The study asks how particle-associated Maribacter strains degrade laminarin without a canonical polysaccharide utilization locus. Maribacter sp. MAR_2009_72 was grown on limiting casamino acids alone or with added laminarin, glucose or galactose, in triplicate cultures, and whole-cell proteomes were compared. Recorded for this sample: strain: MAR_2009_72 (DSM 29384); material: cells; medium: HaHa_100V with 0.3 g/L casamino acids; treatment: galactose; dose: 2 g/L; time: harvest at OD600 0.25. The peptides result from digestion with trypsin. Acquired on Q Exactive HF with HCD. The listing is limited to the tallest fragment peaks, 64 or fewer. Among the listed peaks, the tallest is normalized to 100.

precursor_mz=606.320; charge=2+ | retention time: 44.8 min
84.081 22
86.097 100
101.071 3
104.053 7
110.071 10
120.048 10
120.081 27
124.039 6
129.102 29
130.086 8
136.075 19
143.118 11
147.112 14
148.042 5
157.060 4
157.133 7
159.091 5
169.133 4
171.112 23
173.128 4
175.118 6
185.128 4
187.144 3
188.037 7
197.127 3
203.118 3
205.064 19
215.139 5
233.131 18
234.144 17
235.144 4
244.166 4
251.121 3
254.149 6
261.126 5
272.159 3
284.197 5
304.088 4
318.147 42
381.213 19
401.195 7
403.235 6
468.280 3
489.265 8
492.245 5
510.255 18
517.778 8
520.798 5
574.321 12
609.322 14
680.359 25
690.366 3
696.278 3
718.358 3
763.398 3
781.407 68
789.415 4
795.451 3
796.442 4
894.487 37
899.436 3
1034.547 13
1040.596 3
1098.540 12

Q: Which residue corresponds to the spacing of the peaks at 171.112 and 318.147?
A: Gap: 147.035 | Match: methionine (M) with oxidation | Residue mass: 147.035

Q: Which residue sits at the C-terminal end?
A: That is lysine (K).

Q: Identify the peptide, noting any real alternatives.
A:
- IGM[Oxidation]ITAVEFSK - 99%

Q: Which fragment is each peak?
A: immonium K-NH3 = 84.08, immonium L/I = 86.10, immonium M = 104.05, immonium F = 120.08, y1-H2O = 129.10, y1-NH3 = 130.09, a2 = 143.12, y1 = 147.11, b2 = 171.11, int IT-CO = 187.14, int IT-H2O = 197.13, int GM[Oxidation] = 205.06, int IT = 215.14, int M[Oxidation]I-CO = 233.13, y2 = 234.14, b3-CH4SO = 254.15, int M[Oxidation]I = 261.13, int TAV = 272.16, b3 = 318.15, y3 = 381.21, b5-CH4SO = 468.28, y4-H2O = 492.25, y4 = 510.26, p-CH4SO++ = 574.32, y5 = 609.32, y6 = 680.36, y7-H2O = 763.40, y7 = 781.41, y8 = 894.49, y10-CH4SO = 1034.55, y10 = 1098.54

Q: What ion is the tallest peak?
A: The peak at m/z 86.097 belongs to immonium L/I, i.e. the immonium ion of leucine or isoleucine.